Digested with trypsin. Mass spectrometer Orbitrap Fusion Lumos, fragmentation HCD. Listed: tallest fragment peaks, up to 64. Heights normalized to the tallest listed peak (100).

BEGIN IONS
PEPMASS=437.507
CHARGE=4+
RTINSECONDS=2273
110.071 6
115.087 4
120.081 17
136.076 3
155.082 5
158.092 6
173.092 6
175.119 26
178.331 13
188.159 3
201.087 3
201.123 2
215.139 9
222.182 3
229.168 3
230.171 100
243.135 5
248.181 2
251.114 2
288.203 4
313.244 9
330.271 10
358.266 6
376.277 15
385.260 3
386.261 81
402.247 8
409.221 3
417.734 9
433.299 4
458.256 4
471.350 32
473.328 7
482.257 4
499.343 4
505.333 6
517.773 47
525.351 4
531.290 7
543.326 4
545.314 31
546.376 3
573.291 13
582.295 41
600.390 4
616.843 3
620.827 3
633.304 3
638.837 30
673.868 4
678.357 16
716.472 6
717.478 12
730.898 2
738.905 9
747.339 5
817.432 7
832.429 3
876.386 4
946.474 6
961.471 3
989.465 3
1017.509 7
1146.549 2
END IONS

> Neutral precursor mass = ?
The expression (m/z − 1.00728) × 4 evaluates to 1745.999 Da.

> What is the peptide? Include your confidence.
IK(tmt)LEAERFENLR - very strong

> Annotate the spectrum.
230.171: cleaved tag, 517.773: y8++, 582.295: y9++, 471.350: b2+, 545.314: y11+++, 638.837: y10++, 175.119: y1+, 120.081: Imm-F, 678.357: y5+, 573.291: y9-H2O++, 215.139: internal LE-CO, 417.734: y6++, 402.247: y3+, 817.432: y6-NH3+, 531.290: y4+, 1017.509: y8-NH3+, 158.092: y1-NH3+, 173.092: internal EA-CO, 946.474: y7-NH3+, 243.135: internal LE, 600.390: internal K(tmt)LE, 482.257: y7++, 288.203: y2+, 409.221: y6-NH3++, 201.087: internal EA, 1146.549: y9-NH3+

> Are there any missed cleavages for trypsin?
2: after K2 and R7.

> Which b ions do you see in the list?
b2.

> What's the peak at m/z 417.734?
m/z 417.734, ion y6++, the last 6 residues (RFENLR), charge 2+.

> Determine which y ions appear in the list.
y1, y2, y3, y4, y5, y6, y7, y8, y9, y10 and y11.